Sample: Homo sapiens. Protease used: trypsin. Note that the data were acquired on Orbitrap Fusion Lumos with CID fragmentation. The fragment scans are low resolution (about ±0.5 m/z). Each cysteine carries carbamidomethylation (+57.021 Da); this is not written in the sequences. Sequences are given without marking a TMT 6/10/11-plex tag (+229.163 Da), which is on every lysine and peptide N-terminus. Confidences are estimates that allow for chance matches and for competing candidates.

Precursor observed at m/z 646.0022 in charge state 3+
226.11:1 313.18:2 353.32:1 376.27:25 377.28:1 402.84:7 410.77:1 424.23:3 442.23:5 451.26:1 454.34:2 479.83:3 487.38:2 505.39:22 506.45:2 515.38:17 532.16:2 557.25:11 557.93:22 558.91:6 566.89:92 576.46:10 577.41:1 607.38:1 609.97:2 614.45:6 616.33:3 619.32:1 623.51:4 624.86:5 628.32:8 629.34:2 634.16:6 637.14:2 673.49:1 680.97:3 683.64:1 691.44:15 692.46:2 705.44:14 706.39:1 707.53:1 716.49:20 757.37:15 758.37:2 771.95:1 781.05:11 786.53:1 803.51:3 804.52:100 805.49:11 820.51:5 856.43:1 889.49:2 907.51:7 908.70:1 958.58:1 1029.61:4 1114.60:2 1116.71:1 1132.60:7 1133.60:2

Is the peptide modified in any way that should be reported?
None.

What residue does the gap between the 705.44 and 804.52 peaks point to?
Taking the difference yields 99.08, in agreement with valine (V), residue mass 99.07.

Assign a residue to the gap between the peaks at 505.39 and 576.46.
The gap is 71.07, which matches alanine (A), residue mass 71.04.

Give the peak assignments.
376.27 → y1
505.39 → y2
576.46 → y3
691.44 → y4
820.51 → y5
907.51 → y6
454.34 → y6++
1132.60 → y9
566.89 → y9++
616.33 → y10++
705.44 → b5
804.52 → b6
958.58 → b8
479.83 → b8++
1029.61 → b9
515.38 → b9++
623.51 → b11++
716.49 → b13++
781.05 → b14++
803.51 → y5-NH3
557.93 → y9-H2O++
442.23 → b7-H2O++
614.45 → b11-H2O++
377.28 → y1 isotope
506.45 → y2 isotope
577.41 → y3 isotope
692.46 → y4 isotope
706.39 → b5 isotope
805.49 → b6 isotope
908.70 → y6 isotope
1133.60 → y9 isotope

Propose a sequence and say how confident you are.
{"SASTEVPGASEDAEK": "99%"}

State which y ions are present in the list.
y1, y2, y3, y4, y5, y6, y9 and y10.